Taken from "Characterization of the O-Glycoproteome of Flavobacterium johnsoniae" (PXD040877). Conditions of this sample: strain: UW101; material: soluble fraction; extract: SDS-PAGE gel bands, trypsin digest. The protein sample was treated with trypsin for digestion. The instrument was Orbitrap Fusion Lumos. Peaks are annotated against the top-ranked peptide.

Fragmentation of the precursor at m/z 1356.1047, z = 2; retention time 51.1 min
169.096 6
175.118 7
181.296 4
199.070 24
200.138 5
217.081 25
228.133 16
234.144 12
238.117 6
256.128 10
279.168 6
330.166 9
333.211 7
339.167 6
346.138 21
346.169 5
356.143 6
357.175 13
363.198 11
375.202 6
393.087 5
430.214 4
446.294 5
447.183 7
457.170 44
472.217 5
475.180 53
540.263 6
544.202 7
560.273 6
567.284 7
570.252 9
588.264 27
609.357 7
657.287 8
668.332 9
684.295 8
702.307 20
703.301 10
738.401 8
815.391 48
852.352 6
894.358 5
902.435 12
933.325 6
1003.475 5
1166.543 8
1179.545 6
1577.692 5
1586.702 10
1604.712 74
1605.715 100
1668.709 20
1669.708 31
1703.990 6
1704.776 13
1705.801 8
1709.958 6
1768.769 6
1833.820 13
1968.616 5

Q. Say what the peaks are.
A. 175.118 is y1 +R, 363.198 is y3 +ST, 567.284 is y5 +GF, 668.332 is y6 +T, 902.435 is y8 +SF, 1003.475 is y9 +T, 1166.543 is y10 +Y, 657.287 is y11++ +M(+15.99), 1668.709 is y14 +PEE, 346.138 is b3 +(-17.03)-QFS, 475.180 is b4 +E, 588.264 is b5 +L, 702.307 is b6 +N, 815.391 is b7 +I, 346.169 is y3-NH3, 1604.712 is y14-CH4SO, 457.170 is b4-H2O, 570.252 is b5-H2O, 684.295 is b6-H2O, 447.183 is a4, 330.166 is int SEL, 339.167 is int ELN-H2O, 356.143 is int PEE, 357.175 is int ELN, 1605.715 is y14-CH4SO isotope, 1669.708 is y14 isotope

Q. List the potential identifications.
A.
1. (-17.03)-QFSELNIEVPEEM(+15.99)YTSFTGFSTR	confident

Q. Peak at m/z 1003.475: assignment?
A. The peak at m/z 1003.475 belongs to y9, i.e. the last 9 residues (TSFTGFSTR), charge 1+.

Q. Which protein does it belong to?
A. HAD-superfamily hydrolase, subfamily IA, variant 3 (Fjoh_2777, A5FG63), residues 27 to 49.

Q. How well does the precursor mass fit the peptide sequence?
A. By calculation the m/z is 1356.1127, which means an error of -5.9 ppm.